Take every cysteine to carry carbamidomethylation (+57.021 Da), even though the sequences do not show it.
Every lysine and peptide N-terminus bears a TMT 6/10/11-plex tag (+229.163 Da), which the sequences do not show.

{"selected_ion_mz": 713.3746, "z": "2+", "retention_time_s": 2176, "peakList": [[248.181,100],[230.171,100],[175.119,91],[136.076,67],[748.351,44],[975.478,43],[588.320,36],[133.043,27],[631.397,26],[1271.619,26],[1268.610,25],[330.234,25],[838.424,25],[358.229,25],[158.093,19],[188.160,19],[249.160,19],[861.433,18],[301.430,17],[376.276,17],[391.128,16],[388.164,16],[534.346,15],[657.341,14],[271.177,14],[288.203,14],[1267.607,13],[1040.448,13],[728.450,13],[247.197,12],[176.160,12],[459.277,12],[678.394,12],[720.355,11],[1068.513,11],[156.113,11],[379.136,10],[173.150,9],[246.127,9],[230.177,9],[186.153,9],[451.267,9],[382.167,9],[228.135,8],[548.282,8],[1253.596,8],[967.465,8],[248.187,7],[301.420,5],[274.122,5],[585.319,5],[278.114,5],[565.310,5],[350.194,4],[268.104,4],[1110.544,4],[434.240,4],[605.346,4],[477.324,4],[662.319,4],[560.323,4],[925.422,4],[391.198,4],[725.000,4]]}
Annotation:
133.043	Imm-C(cam)
136.076	Imm-Y
158.093	y1-NH3+
175.119	y1+
228.135	internal-LN
230.171	intact tag
246.127	internal-CL-CO
271.177	y2-NH3+
274.122	internal-CL
278.114	internal-NY
288.203	y2+
330.234	a1+
358.229	b1+
388.164	internal-CLN
391.128	internal-TEC
391.198	internal-LNY
434.240	y3-NH3+
451.267	y3+
459.277	b2+
548.282	y4-NH3+
560.323	a3+
565.310	y4+
588.320	b3+
678.394	y5+
720.355	a4+
748.351	b4+
838.424	y6+
861.433	b5+
967.465	y7+
975.478	b6+
1068.513	y8+
First choice: QTECLNYIR [confident]
Monoisotopic mass: 1424.7285 Da
Intensity explained: 60%
Cleavages seen: 8 of 8
Taxon: Mus musculus
Neutral mass: 1424.735 Da

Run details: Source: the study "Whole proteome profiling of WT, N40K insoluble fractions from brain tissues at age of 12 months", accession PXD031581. Species sampled: Mus musculus. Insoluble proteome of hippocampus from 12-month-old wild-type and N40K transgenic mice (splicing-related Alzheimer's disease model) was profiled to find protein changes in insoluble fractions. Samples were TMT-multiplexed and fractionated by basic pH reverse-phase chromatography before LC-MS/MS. Recorded for this sample: run type: fraction series; material: hippocampus; time: 12 months of age; extract: RIPA-insoluble fraction (8 M urea, 2% SDS); tmt mix: wild type and N40K transgenic; fraction: 34. Digested with trypsin. Spectra were recorded on Q Exactive HF using HCD fragmentation.